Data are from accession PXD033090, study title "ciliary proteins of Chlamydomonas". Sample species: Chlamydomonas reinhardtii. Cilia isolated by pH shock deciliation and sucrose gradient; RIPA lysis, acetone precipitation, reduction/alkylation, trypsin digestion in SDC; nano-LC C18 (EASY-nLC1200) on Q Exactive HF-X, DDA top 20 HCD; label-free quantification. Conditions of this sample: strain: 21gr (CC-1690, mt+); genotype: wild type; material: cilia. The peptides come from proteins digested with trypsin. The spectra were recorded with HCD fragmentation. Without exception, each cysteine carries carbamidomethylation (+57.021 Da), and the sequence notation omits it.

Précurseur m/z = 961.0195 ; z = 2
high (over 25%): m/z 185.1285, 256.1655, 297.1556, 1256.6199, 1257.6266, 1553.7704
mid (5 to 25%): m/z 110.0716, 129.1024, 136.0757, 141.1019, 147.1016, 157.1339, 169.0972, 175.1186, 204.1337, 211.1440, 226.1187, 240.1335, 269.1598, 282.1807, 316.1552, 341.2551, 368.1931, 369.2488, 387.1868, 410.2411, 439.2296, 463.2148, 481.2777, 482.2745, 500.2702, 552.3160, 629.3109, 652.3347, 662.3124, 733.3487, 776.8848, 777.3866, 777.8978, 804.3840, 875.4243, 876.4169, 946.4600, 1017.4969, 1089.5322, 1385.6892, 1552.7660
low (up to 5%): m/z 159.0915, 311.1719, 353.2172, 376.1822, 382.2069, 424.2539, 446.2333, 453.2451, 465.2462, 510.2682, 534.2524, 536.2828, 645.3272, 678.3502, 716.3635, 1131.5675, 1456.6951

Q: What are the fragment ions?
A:
* 129.1024 = y1-H2O+
* 157.1339 = a2+
* 185.1285 = b2+
* 204.1337 = y2+
* 226.1187 = internal-PAG
* 240.1335 = internal-APA
* 256.1655 = b3+
* 282.1807 = internal-ALP
* 297.1556 = internal-PAGA
* 311.1719 = internal-APAA
* 341.2551 = a4+
* 353.2172 = internal-AALP
* 369.2488 = b4+
* 376.1822 = y4+
* 382.2069 = internal-PAAAA
* 453.2451 = internal-PAAAAA
* 463.2148 = y5+
* 465.2462 = internal-PAGAPA
* 534.2524 = y6+
* 662.3124 = y8+
* 733.3487 = y9+
* 776.8848 = y20++
* 804.3840 = y10+
* 875.4243 = y11+
* 946.4600 = y12+
* 1017.4969 = y13+
* 1256.6199 = y16+
* 1552.7660 = y20+

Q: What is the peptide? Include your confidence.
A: IAALPAGAPAAAAAAAGAASGDGK (good, 90%)

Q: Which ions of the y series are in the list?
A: y2, y4, y5, y6, y8, y9, y10, y11, y12, y13, y16 and y20.